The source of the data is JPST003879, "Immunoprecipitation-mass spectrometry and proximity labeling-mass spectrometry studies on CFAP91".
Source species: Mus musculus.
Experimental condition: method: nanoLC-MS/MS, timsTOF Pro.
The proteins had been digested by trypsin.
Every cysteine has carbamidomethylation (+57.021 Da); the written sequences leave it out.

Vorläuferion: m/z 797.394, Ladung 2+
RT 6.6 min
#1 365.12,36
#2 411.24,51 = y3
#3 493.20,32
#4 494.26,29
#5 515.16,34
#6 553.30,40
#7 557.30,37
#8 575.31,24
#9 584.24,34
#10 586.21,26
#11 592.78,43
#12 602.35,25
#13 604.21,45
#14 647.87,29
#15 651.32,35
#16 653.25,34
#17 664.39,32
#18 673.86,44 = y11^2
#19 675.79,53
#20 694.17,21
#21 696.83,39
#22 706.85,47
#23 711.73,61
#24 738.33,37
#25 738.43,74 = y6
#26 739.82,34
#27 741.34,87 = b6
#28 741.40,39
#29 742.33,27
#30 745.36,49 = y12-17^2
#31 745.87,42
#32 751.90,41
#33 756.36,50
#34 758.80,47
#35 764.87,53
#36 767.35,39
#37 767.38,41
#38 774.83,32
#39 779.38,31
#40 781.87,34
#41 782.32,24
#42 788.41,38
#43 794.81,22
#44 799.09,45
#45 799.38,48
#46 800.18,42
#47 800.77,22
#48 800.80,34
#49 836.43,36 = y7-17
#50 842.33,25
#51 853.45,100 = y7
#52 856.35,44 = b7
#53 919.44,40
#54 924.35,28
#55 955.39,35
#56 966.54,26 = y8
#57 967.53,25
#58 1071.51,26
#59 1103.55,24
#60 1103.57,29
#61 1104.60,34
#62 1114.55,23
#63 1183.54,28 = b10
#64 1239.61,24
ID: SCKDHLDVLDVHR
Certainty: 0.90
Modifications: only the fixed ones
Formula: C66H108N22O22S
Theoretical neutral mass: 1592.7729 Da
Backbone bonds with an ion: 5 of 12
Organism: Mus musculus
Measured neutral mass: 1592.773 Da